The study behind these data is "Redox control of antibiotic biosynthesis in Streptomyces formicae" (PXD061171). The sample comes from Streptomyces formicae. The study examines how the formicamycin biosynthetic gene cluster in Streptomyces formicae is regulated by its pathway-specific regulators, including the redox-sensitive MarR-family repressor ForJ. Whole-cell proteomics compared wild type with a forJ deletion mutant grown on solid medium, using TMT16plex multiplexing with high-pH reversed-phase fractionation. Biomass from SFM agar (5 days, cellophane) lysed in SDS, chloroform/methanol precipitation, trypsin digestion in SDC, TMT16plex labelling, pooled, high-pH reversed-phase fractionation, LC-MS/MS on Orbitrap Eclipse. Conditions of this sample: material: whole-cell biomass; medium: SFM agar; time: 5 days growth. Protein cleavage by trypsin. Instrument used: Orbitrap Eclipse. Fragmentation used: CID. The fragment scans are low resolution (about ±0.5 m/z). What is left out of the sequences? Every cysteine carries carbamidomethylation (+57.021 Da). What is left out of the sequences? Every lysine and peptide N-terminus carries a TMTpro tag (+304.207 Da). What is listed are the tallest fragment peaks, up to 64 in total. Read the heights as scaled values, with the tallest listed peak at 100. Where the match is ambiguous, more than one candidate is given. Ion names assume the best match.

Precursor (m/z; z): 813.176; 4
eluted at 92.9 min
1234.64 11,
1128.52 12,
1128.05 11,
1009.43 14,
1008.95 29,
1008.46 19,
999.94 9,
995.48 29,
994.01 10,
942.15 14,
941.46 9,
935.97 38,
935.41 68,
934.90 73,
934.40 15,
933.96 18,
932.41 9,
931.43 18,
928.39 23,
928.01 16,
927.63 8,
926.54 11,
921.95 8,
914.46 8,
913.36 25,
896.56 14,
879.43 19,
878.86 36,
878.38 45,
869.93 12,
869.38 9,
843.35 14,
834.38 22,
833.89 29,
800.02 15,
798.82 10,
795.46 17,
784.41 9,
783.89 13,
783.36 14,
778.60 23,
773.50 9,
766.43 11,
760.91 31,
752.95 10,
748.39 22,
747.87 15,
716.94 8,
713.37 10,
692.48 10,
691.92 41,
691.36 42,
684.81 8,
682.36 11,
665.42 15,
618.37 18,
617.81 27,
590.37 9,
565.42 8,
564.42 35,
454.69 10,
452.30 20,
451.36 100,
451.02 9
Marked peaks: {"451.36": "y1", "564.42": "y2", "665.42": "y3", "1234.64": "y8", "691.36": "y9^2", "913.36": "y14^2", "941.46": "y15^2", "1128.05": "y18^2", "590.37": "b3", "995.48": "b7", "878.38": "b15^2", "934.90": "b16^2", "1008.46": "b17^2", "452.30": "y1 M+1", "565.42": "y2 M+1"}
Leading candidate: ATIGNM[+15.9949]SPEFGSTAAIFPIDDETLK (prob. 99%)
Mods: oxidation on M6
Monoisotopic mass: 3248.6772 Da
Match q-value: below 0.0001
Protein match: Aconitate hydratase (KY5_6133, A0A291QHG3)